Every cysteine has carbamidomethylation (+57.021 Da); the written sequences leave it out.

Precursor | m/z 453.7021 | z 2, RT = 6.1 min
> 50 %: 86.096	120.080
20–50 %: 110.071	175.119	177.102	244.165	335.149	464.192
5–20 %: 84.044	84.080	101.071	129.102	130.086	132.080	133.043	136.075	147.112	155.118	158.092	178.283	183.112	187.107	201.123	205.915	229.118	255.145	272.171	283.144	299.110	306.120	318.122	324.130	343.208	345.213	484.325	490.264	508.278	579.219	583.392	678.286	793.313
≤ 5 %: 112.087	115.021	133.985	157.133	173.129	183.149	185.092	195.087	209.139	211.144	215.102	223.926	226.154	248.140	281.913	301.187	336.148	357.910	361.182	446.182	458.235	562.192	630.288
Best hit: IDVDECR (low); else LDVDECR (low)
The sequence fits with Ile and with Leu.
Neutral mass: 905.390 Da
Identified fragments, assuming the first: imm E-H2O at 84.044 | imm L/I at 86.096 | imm R-NH3 at 112.087 | imm C(cam) at 133.043 | y1-NH3 at 158.092 | y1 at 175.119 | a2 at 201.123 | b2 at 229.118 | y2-NH3 at 318.122 | y2 at 335.149 | y3-H2O at 446.182 | y3 at 464.192 | y4-NH3 at 562.192 | y4 at 579.219 | y5 at 678.286 | y6 at 793.313

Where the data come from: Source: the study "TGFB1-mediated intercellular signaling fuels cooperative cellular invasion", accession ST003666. Taxonomy: Homo sapiens. Sample details: material: conditioned medium; strain: follower subpopulation. For digestion, trypsin was used. Fragmentation: HCD; instrument: Thermo Orbitrap Fusion Lumos Tribrid.